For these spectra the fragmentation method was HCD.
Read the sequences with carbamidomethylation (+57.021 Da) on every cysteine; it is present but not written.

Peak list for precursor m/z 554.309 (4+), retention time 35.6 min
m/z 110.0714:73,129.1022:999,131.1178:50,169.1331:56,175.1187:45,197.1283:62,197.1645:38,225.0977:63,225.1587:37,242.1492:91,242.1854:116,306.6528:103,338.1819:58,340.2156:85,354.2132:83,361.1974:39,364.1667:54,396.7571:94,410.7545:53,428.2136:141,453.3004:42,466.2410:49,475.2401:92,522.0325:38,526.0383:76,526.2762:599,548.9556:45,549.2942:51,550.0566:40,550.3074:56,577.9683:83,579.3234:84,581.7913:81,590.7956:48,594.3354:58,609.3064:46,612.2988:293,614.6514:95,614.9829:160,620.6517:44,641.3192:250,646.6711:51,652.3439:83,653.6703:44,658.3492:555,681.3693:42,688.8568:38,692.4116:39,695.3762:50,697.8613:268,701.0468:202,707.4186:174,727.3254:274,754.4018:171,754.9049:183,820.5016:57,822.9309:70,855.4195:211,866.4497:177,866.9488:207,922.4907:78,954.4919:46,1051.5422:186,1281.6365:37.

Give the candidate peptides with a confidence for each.
1) IKLQSHLLTEPVKDHNWR [99%]

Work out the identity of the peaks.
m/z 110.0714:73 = H immonium,129.1022:999 = unassigned,131.1178:50 = unassigned,169.1331:56 = b3-H2O++,175.1187:45 = y1+,197.1283:62 = internal-PV,197.1645:38 = unassigned,225.0977:63 = internal-SH,225.1587:37 = b2-NH3+,242.1492:91 = internal-LQ,242.1854:116 = b2+,306.6528:103 = y4++,338.1819:58 = internal-SHL,340.2156:85 = unassigned,354.2132:83 = b6++,361.1974:39 = y2+,364.1667:54 = y5++,396.7571:94 = unassigned,410.7545:53 = b7++,428.2136:141 = y6++,453.3004:42 = unassigned,466.2410:49 = internal-LQSH,475.2401:92 = y3+,522.0325:38 = unassigned,526.0383:76 = y17++++,526.2762:599 = y8++,548.9556:45 = y13+++,549.2942:51 = y13+++ isotope,550.0566:40 = parent-NH3++++,550.3074:56 = parent-NH3++++ isotope,577.9683:83 = y14+++,579.3234:84 = unassigned,581.7913:81 = y9-H2O++,590.7956:48 = y9++,594.3354:58 = unassigned,609.3064:46 = unassigned,612.2988:293 = y4+,614.6514:95 = unassigned,614.9829:160 = unassigned,620.6517:44 = y15+++,641.3192:250 = y10++,646.6711:51 = unassigned,652.3439:83 = unassigned,653.6703:44 = unassigned,658.3492:555 = y16+++,681.3693:42 = unassigned,688.8568:38 = y11-H2O++,692.4116:39 = unassigned,695.3762:50 = unassigned,697.8613:268 = y11++,701.0468:202 = y17+++,707.4186:174 = b6+,727.3254:274 = y5+,754.4018:171 = y12++,754.9049:183 = y12++ isotope,820.5016:57 = b7+,822.9309:70 = y13++,855.4195:211 = y6+,866.4497:177 = y14++,866.9488:207 = y14++ isotope,922.4907:78 = unassigned,954.4919:46 = y7+,1051.5422:186 = y8+,1281.6365:37 = y10+.